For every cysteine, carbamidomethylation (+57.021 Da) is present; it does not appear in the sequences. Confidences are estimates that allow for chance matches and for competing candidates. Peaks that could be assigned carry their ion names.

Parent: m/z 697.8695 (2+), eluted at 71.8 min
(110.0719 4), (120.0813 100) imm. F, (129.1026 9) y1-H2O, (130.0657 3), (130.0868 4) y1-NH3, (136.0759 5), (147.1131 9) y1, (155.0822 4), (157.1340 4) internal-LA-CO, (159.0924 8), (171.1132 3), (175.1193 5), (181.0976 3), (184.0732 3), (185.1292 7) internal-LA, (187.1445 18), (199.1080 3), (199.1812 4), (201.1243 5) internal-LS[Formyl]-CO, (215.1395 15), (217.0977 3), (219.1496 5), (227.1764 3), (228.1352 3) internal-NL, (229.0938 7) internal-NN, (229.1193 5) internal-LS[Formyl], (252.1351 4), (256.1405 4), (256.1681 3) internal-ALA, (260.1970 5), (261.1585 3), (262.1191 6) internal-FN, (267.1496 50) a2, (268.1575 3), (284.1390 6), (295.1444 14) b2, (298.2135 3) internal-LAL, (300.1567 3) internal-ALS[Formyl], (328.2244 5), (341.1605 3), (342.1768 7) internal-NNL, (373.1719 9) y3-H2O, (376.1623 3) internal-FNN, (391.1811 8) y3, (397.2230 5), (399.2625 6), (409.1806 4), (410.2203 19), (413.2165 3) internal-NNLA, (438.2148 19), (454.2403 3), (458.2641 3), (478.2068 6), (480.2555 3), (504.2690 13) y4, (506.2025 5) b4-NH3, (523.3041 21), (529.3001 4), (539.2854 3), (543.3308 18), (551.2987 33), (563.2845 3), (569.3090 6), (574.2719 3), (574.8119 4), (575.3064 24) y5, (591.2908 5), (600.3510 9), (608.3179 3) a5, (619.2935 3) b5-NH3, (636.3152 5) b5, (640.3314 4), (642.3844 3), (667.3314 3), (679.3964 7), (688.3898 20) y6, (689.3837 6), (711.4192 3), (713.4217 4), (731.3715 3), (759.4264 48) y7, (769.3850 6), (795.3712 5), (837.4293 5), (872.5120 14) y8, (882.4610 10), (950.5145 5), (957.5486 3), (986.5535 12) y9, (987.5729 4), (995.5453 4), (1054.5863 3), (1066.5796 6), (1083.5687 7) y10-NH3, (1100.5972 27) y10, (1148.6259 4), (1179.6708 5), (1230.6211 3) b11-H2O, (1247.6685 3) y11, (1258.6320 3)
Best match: FFNNLALALS[Formyl]EK, 90%
Elemental formula: C65H99N15O19
Precursor mass error: +0.2 ppm
Backbone bonds with an ion: 10 of 11
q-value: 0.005
Precursor neutral mass: 1393.724 Da
Order not shown by the fragments: S10-E11

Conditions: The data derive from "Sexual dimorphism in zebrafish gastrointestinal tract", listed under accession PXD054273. Species of origin: Danio rerio. Sample conditions: material: gastrointestinal tract. Protease: trypsin. MS2 spectra: HCD, acquired on Q Exactive HF.